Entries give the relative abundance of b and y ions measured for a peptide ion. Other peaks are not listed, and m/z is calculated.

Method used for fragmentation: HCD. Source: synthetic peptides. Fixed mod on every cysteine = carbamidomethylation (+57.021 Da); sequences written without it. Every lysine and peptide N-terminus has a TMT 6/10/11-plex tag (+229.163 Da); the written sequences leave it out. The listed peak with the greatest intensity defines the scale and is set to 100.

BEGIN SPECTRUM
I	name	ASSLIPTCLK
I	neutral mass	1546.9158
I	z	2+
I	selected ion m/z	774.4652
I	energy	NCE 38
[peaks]
1247.723=2 <y9>
1160.691=2 <y8>
1073.659=2 <y7>
1059.571=2 <b8>
960.575=9 <y6>
899.540=2 <b7>
847.491=92 <y5>
750.438=7 <y4>
701.440=64 <b5>
649.390=14 <y3>
588.355=100 <b4>
489.360=12 <y2>
475.271=52 <b3>
424.249=2 <y5 2+>
388.239=17 <b2>
376.276=37 <y1>
301.207=24 <b1>
END SPECTRUM

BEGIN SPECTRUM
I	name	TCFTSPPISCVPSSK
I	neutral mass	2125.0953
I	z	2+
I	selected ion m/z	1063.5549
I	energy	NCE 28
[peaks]
1635.861=1 <y13>
1488.793=3 <y12>
1479.717=12 <b11>
1387.745=6 <y11>
1380.649=6 <b10>
1300.713=35 <y10>
1220.618=3 <b9>
1203.661=8 <y9>
1133.586=10 <b8>
1106.608=2 <y8>
993.524=16 <y7>
923.449=2 <b6>
906.492=8 <y6>
826.397=76 <b5>
746.461=10 <y5>
739.365=27 <b4>
650.860=26 <y10 2+>
647.393=100 <y4>
638.317=13 <b3>
602.334=1 <y9 2+>
550.340=3 <y3>
491.249=10 <b2>
463.308=8 <y2>
376.276=23 <y1>
331.218=9 <b1>
END SPECTRUM

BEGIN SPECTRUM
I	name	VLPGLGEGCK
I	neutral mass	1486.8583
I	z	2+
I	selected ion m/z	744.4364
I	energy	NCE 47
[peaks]
1046.550=6 <y8>
949.497=3 <y7>
892.476=3 <y6>
779.392=7 <y5>
722.370=2 <y4>
596.397=3 <b4>
593.328=11 <y3>
536.306=5 <y2>
442.323=20 <b2>
376.276=14 <y1>
329.239=100 <b1>
END SPECTRUM

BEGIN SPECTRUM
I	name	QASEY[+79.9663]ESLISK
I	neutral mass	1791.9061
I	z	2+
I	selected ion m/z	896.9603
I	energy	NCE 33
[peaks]
1435.692=21 <y10>
1417.645=5 <b10>
1364.655=22 <y9>
1330.613=25 <b9>
1217.529=18 <b8>
1148.580=9 <y7>
1104.445=11 <b7>
1017.413=18 <b6>
905.551=11 <y6>
776.508=19 <y5>
689.476=13 <y4>
645.341=25 <b4>
576.392=34 <y3>
516.298=17 <b3>
463.308=100 <y2>
429.266=58 <b2>
376.276=55 <y1>
358.229=78 <b1>
END SPECTRUM

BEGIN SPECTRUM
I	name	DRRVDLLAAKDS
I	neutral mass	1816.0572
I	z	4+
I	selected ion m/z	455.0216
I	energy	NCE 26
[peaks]
946.577=3 <y7>
720.409=11 <y5>
649.372=20 <y4>
620.372=4 <b9 2+>
584.854=33 <b8 2+>
578.335=31 <y3>
571.346=44 <b11 3+>
549.335=24 <b7 2+>
533.003=100 <b10 3+>
492.793=11 <b6 2+>
491.630=3 <y11 3+>
436.251=13 <b5 2+>
413.917=33 <b9 3+>
390.238=62 <b8 3+>
366.559=34 <b7 3+>
360.708=2 <y5 2+>
345.197=5 <b1>
329.203=7 <b3 2+>
328.864=12 <b6 3+>
325.190=2 <y4 2+>
291.170=41 <b5 3+>
221.077=22 <y2>
106.050=7 <y1>
END SPECTRUM

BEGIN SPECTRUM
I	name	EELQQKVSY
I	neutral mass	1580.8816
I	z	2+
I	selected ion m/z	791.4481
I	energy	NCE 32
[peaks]
1223.683=15 <y8>
1214.714=1 <b6>
1094.641=16 <y7>
981.557=17 <y6>
857.457=26 <b5>
853.498=20 <y5>
729.398=35 <b4>
725.440=25 <y4>
700.911=45 <b8 2+>
657.395=82 <b7 2+>
607.861=100 <b6 2+>
601.339=31 <b3>
488.255=56 <b2>
359.213=34 <b1>
269.113=2 <y2>
182.081=1 <y1>
END SPECTRUM

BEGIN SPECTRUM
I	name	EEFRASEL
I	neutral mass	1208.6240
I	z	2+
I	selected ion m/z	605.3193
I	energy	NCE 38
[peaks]
851.426=28 <y7>
722.383=57 <y6>
635.324=40 <b3>
575.315=8 <y5>
539.772=76 <b7 2+>
488.255=100 <b2>
475.251=23 <b6 2+>
431.735=11 <b5 2+>
419.214=2 <y4>
396.216=78 <b4 2+>
359.213=44 <b1>
348.177=5 <y3>
261.145=6 <y2>
132.102=22 <y1>
END SPECTRUM

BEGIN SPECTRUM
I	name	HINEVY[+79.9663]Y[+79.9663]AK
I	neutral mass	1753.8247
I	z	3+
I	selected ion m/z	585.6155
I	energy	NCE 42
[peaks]
1032.441=1 <y5>
933.372=11 <y4>
822.467=5 <b5>
723.399=32 <b4>
690.343=26 <y3>
594.356=25 <b3>
480.313=31 <b2>
467.190=3 <y4 2+>
447.313=61 <y2>
411.737=3 <b5 2+>
376.276=57 <y1>
367.229=100 <b1>
362.203=55 <b4 2+>
297.682=66 <b3 2+>
240.660=4 <b2 2+>
184.118=5 <b1 2+>
END SPECTRUM